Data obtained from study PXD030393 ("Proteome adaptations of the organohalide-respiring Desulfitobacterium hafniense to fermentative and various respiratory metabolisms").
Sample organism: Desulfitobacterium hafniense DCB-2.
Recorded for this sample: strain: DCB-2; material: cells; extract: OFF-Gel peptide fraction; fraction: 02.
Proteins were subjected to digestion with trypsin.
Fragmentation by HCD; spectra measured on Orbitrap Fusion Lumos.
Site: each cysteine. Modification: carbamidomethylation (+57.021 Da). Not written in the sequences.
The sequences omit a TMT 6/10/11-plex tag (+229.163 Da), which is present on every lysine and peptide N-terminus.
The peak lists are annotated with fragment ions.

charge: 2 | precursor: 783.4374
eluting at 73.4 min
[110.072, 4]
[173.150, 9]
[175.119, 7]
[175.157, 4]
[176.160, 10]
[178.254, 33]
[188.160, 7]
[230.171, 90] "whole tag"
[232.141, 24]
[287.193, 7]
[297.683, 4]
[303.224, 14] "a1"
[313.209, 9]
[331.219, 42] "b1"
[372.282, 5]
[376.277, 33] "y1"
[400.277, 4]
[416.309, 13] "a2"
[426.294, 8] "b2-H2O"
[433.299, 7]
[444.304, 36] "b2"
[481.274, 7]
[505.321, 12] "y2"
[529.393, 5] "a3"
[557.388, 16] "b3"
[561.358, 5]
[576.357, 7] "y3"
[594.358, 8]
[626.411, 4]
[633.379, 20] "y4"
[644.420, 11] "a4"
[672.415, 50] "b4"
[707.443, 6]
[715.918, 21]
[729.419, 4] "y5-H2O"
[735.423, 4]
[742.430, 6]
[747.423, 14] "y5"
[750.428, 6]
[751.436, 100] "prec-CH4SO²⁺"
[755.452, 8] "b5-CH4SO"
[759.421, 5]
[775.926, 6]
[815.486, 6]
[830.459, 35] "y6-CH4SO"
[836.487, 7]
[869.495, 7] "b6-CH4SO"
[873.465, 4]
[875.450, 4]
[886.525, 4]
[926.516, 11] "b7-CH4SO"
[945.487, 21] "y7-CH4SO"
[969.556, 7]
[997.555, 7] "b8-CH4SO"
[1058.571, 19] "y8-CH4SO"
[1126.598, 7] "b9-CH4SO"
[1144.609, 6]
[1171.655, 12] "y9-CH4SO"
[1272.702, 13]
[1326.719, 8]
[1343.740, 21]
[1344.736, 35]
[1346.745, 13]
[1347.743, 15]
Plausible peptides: {"TILDM(+15.99)NGAEK": "almost certain, 99%"}
Mass error: +4.2 ppm | Share of listed intensity explained: 63% | Cleavages seen: 9 of 9 | Source protein: Cell divisionFtsK/SpoIIIE (Dhaf_3131, B8G093) | Protein positions: 631-640 | Organism: Desulfitobacterium hafniense | Measured neutral mass: 1564.860 Da